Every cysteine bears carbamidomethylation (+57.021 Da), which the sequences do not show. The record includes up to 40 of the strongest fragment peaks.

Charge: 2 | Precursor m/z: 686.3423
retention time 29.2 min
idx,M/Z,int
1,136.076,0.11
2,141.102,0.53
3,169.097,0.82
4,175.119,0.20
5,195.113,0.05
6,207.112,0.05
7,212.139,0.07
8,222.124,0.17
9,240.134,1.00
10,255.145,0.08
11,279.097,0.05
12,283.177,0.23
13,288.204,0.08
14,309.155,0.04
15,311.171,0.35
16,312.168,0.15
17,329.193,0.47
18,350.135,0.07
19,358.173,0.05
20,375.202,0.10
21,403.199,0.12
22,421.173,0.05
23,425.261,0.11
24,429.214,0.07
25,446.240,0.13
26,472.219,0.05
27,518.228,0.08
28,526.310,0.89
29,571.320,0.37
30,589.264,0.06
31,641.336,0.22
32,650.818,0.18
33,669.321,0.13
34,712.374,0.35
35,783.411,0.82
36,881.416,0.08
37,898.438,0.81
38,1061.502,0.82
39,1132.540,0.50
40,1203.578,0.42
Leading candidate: APAAYDAADTHLR 0.90
Precursor mass error: +8.9 ppm
Explained intensity: 84%
Fragment ions: immonium Y 136.08; a2 141.10; b2 169.10; y1 175.12; a3 212.14; b3-H2O 222.12; b3 240.13; internal YD 279.10; a4 283.18; y2 288.20; b4 311.17; internal AYD 350.14; internal PAAY 403.20; internal AAYD 421.17; y3 425.26; internal PAAYD 518.23; y4 526.31; b6 589.26; y5 641.34; y12++ 650.82; y6 712.37; y7 783.41; y8-NH3 881.42; y8 898.44; y9 1061.50; y10 1132.54; y11 1203.58

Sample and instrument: The specimen is from Homo sapiens. Spectra were acquired by HCD fragmentation.